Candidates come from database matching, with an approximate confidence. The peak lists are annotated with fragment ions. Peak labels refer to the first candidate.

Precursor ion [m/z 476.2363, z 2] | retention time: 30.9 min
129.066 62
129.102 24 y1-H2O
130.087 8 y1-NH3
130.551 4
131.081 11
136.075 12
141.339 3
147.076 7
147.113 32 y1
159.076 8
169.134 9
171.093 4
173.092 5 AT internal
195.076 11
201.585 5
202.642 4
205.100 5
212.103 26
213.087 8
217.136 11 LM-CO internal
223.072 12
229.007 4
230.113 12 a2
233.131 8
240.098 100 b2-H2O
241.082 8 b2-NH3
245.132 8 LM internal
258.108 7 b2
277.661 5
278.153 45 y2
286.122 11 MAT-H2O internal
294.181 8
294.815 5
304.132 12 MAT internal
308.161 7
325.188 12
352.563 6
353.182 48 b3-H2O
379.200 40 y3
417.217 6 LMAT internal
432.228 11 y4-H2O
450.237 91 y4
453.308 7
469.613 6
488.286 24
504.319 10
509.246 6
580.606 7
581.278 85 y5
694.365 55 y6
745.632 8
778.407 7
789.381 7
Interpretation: EQLMATMK, very strong, 99%
Calculated monoisotopic mass: 950.4565 Da
Share of listed intensity explained: 65%
Protein's organism: Candidatus Thiodictyon

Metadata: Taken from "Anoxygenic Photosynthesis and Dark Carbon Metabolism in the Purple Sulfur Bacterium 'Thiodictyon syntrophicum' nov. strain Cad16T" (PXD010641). The analysed material came from Candidatus Thiodictyon syntrophicum str. Cad16. Experimental condition: strain: Cad16T; genome: GCA_002813775.1; material: cells from in situ dialysis bag culture; medium: autotrophic Pfennig's medium II; setting: Lake Cadagno chemocline, in situ. Cleaved with trypsin. Tandem mass spectra were obtained on Q Exactive by means of HCD fragmentation.